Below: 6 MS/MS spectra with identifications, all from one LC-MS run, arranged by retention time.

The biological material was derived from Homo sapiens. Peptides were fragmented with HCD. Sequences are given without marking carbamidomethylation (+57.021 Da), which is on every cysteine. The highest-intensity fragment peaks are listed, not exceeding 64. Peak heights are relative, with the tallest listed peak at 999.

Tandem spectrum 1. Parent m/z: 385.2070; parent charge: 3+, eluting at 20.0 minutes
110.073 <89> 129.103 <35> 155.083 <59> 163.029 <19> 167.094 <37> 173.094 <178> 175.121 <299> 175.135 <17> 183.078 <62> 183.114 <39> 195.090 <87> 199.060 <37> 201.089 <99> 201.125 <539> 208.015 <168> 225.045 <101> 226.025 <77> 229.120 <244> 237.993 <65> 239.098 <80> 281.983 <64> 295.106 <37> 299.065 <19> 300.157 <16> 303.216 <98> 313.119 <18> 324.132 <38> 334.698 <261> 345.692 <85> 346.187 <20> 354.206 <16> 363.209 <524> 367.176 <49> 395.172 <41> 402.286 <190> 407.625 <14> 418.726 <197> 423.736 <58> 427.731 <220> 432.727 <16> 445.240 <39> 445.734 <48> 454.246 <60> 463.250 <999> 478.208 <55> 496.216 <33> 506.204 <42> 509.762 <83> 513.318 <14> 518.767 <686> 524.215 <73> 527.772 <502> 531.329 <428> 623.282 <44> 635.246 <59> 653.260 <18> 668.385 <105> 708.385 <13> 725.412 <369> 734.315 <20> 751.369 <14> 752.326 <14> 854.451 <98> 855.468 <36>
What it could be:
- VEAEGHEVKR (99%)
Fragment assignments: imm(H) 110.073 | int(GH-CO) 167.094 | int(EA-CO) 173.094 | y1 175.121 | int(EA-H2O) 183.078 | int(GH) 195.090 | int(EA) 201.089 | a2 201.125 | b2 229.120 | b3 300.157 | y2 303.216 | int(EGH) 324.132 | y5++ 334.698 | y6-H2O++ 354.206 | y6++ 363.209 | int(AEGH) 395.172 | y3 402.286 | y7-H2O++ 418.726 | y7++ 427.731 | y8-H2O++ 454.246 | y8++ 463.250 | y4-H2O 513.318 | y9-H2O++ 518.767 | y9++ 527.772 | y4 531.329 | b6 623.282 | y5 668.385 | y6-NH3 708.385 | y6 725.412 | b7-H2O 734.315 | b7 752.326 | y7 854.451

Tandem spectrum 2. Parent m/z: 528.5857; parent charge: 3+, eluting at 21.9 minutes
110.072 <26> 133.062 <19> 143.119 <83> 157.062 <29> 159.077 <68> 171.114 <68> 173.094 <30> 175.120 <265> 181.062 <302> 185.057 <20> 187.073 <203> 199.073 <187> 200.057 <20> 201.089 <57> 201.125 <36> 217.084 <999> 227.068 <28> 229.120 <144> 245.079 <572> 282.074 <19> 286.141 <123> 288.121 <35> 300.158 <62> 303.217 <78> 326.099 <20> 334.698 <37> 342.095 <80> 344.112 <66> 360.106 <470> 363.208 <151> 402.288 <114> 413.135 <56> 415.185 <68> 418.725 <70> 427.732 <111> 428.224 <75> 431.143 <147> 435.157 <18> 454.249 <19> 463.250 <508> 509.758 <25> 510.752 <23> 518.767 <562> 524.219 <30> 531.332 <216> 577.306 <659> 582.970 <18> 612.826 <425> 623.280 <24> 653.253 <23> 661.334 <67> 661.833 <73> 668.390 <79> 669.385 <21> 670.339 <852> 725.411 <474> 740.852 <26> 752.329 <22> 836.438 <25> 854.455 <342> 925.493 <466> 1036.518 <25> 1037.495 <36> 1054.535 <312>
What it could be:
- DEDAVEAEGHEVKR (99%)
Fragment assignments: imm(H) 110.072 | int(AV-CO) 143.119 | int(DA-CO) 159.077 | int(AV) 171.114 | int(EA-CO) 173.094 | y1 175.120 | int(DA) 187.073 | int(EA) 201.089 | int(VE-CO) 201.125 | a2 217.084 | b2-H2O 227.068 | int(VE) 229.120 | b2 245.079 | int(DAV) 286.141 | int(AVE) 300.158 | y2 303.217 | y5++ 334.698 | b3-H2O 342.095 | b3 360.106 | y6++ 363.208 | y3 402.288 | b4-H2O 413.135 | int(EDAV) 415.185 | y7-H2O++ 418.725 | y7++ 427.732 | b4 431.143 | y8-H2O++ 454.249 | y8++ 463.250 | y9-H2O++ 518.767 | y4 531.332 | y10++ 577.306 | y11++ 612.826 | y12-H2O++ 661.334 | y12-H2O++ isotope 661.833 | y5 668.390 | y12++ 670.339 | y6 725.411 | y7-H2O 836.438 | y7 854.455 | y8 925.493 | y9-H2O 1036.518 | y9 1054.535

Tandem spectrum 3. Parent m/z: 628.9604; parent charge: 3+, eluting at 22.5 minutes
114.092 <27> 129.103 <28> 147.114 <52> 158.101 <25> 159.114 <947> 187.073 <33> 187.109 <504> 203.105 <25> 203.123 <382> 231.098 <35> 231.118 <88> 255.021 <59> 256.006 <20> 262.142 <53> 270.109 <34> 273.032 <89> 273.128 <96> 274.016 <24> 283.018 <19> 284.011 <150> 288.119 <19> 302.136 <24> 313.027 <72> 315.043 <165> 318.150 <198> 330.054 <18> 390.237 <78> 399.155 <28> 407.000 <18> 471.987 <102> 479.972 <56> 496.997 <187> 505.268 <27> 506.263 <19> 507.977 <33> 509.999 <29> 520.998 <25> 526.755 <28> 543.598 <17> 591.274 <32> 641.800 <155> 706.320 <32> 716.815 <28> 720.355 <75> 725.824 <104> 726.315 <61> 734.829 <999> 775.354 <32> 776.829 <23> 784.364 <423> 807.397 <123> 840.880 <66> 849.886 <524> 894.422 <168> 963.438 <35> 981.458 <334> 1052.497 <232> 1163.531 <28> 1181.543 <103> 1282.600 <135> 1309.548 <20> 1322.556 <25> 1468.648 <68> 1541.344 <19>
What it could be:
- SVMVGETEASSSSQDKDK (99%)
Fragment assignments: y1-H2O 129.103 | y1 147.114 | a2 159.114 | int(GE) 187.073 | b2 187.109 | int(ET-CO) 203.105 | int(VM-CO) 203.123 | int(ET) 231.098 | int(VM) 231.118 | y2 262.142 | int(GET-H2O) 270.109 | int(GET) 288.119 | int(TEA) 302.136 | b3 318.150 | y3 390.237 | y4 505.268 | y10++ 526.755 | y11++ 591.274 | y12++ 641.800 | y13++ 706.320 | y6 720.355 | y14-H2O++ 725.824 | y14-NH3++ 726.315 | y14++ 734.829 | y15-H2O++ 775.354 | y15++ 784.364 | y7 807.397 | y16-H2O++ 840.880 | y16++ 849.886 | y8 894.422 | y9-H2O 963.438 | y9 981.458 | y10 1052.497 | y11-H2O 1163.531 | y11 1181.543 | y12 1282.600 | y14 1468.648

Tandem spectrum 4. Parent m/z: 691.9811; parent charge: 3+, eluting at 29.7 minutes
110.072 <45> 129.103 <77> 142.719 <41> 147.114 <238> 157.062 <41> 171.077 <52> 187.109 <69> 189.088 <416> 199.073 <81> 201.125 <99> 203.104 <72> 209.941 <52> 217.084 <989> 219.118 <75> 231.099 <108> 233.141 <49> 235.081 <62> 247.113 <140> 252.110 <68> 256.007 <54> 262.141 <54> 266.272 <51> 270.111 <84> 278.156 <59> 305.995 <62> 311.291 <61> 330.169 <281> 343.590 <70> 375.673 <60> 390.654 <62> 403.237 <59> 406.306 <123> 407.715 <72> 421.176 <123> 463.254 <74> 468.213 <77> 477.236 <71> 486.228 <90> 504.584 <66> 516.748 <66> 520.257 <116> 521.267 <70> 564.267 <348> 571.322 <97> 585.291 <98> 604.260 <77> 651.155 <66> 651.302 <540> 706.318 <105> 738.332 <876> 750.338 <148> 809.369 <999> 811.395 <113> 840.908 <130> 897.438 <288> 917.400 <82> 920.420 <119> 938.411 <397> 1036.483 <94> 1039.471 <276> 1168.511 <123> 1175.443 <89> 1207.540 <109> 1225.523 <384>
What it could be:
- SEISSVM[+15.9949]VGETEASSSSQDK (99%)
Fragment assignments: y1-H2O 129.103 | y1 147.114 | int(SV) 187.109 | a2 189.088 | b2-H2O 199.073 | int(IS) 201.125 | int(ET-CO) 203.104 | b2 217.084 | int(VM[+15.9949]-CO) 219.118 | int(ET) 231.099 | int(VM[+15.9949]) 247.113 | y2 262.141 | b3 330.169 | int(SSVM[+15.9949]) 421.176 | y4 477.236 | b5-H2O 486.228 | y5 564.267 | b6-H2O 585.291 | y12-H2O++ 604.260 | y6 651.302 | y7 738.332 | b7 750.338 | y8 809.369 | y18-H2O++ 920.420 | y9 938.411 | y10 1039.471 | y11 1168.511 | y12 1225.523

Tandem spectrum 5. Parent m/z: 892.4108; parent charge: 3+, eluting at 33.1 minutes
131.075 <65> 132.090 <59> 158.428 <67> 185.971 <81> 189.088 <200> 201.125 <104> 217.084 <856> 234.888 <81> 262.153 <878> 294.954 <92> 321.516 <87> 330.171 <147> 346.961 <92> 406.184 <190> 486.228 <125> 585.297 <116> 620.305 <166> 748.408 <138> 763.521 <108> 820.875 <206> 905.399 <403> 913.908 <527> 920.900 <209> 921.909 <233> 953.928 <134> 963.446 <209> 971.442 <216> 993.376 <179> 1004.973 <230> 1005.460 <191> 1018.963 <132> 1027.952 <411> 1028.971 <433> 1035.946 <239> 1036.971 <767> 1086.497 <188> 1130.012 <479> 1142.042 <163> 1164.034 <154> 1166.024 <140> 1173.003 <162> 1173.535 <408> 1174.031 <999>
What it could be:
- SEISSVM[+15.9949]VGETEASSSSQDKDKDSR (90%)
Fragment assignments: a2 189.088 | int(IS) 201.125 | b2 217.084 | y2 262.153 | b3 330.171 | b5-H2O 486.228 | b6-H2O 585.297 | y5 620.305 | y6 748.408 | y15++ 820.875 | y17-NH3++ 905.399 | y17++ 913.908 | y18++ 963.446 | y19-H2O++ 1027.952 | y19++ 1036.971 | y20++ 1086.497 | y21++ 1130.012 | y22++ 1173.535 | y22++ isotope 1174.031

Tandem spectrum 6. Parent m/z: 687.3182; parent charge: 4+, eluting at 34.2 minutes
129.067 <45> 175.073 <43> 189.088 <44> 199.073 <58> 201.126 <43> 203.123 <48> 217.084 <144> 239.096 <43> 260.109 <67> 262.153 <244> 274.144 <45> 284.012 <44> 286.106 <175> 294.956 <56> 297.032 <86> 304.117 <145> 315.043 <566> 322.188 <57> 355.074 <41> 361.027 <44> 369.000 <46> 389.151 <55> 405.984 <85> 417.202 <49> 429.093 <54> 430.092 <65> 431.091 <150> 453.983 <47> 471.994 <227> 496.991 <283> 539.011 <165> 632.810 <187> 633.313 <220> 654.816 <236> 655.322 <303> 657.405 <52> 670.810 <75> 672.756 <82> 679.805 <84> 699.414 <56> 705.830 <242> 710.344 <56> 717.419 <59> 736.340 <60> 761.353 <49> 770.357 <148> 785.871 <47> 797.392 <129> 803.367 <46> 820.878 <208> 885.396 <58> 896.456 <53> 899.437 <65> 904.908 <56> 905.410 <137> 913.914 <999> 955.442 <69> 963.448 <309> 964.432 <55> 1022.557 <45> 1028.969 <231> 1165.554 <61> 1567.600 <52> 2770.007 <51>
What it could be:
- SSEISSVMVGETEASSSSQDKDKDSR (90%)
Fragment assignments: b2 175.073 | y2 262.153 | int(SSV) 274.144 | b3-H2O 286.106 | b3 304.117 | b4 417.202 | y13++ 705.830 | y14-H2O++ 761.353 | y14++ 770.357 | b8-H2O 803.367 | y15++ 820.878 | y16++ 885.396 | y17-H2O++ 904.908 | y17++ 913.914 | y18++ 963.448 | y19++ 1028.969 | y10 1165.554